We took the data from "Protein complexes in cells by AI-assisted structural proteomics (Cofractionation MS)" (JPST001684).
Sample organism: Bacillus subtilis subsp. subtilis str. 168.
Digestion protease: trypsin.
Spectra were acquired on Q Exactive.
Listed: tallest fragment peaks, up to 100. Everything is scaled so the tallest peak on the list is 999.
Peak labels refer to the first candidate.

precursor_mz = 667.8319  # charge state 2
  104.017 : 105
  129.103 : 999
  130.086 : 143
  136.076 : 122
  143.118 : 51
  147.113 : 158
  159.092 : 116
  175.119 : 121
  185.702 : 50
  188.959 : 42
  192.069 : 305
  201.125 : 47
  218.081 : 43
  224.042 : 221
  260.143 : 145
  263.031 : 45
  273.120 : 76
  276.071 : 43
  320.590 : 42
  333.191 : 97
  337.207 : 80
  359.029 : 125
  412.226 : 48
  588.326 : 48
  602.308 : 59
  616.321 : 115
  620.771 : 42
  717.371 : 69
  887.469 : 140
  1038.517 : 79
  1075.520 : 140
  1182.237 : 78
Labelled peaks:
  147.113 y1
  333.191 y2
  616.321 y4
  717.371 y5
  1075.520 y8
  602.308 y9^2
  260.143 b2
  129.103 y1-18
  130.086 y1-17
  159.092 imm(W)
Best hit: MKTEQTPWWK
Probability correct: 0.99
Formula: C62H91N15O16S | Theoretical neutral mass: 1333.6489 Da | Matched intensity: 51% | Bond coverage: 6 of 9